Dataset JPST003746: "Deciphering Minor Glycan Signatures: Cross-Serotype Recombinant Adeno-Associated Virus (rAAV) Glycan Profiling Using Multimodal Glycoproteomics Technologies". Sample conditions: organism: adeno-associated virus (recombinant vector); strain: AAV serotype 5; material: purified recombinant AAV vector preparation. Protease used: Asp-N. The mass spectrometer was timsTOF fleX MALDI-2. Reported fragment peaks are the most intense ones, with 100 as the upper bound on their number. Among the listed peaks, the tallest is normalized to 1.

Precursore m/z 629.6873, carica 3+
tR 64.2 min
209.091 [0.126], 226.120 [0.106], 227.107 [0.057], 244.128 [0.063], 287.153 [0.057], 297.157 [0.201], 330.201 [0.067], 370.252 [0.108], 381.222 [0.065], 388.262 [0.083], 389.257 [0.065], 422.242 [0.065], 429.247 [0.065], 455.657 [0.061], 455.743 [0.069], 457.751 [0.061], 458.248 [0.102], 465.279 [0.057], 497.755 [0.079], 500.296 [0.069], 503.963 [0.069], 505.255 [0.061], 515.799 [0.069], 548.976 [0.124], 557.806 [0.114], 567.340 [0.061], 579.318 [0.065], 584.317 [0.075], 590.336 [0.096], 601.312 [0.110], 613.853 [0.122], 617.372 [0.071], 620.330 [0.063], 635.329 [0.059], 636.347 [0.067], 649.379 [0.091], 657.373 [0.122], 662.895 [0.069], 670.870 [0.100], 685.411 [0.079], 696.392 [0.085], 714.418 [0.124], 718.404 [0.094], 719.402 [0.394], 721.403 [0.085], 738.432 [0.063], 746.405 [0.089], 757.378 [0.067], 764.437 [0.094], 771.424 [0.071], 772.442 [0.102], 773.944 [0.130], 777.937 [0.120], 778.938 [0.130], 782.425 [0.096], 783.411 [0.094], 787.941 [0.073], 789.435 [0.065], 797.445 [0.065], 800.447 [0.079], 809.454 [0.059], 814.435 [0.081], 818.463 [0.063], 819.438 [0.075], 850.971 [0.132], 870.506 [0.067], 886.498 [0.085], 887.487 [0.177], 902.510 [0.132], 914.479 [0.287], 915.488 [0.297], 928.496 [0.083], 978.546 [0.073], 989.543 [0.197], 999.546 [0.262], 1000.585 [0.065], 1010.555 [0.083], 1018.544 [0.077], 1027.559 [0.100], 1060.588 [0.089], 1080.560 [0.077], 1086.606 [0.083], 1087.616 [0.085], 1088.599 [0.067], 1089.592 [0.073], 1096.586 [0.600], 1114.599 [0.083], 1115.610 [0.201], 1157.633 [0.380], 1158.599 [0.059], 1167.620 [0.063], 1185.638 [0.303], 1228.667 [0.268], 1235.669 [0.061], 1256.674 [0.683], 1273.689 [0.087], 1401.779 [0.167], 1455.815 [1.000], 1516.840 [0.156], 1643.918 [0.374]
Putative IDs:
* DKPAQIRFSNISAAKAVA	high, 90%
Chemical formula: C83H139N25O25; Mass error: +1.4 ppm; Matched intensity: 16%; Backbone bonds with an ion: 9 of 17; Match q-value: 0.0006; Observed mass: 1886.040 Da; Order not fixed by the main ion series: Q5-R7, F8-N10, S12-A14, A16-A18
Fragment ions: 388.262 [y4], 617.372 [y7], 738.432 [y14++], 773.944 [y15++], 1643.918 [y16], 886.498 [y17++], 244.128 [b2], 809.454 [b7], 579.318 [b10++], 814.435 [b15++], 914.479 [y10-NH3], 457.751 [y10-NH3++], 1060.588 [y11-H2O], 226.120 [b2-H2O], 227.107 [b2-NH3], 636.347 [b6-NH3], 915.488 [y10-NH3 iso1]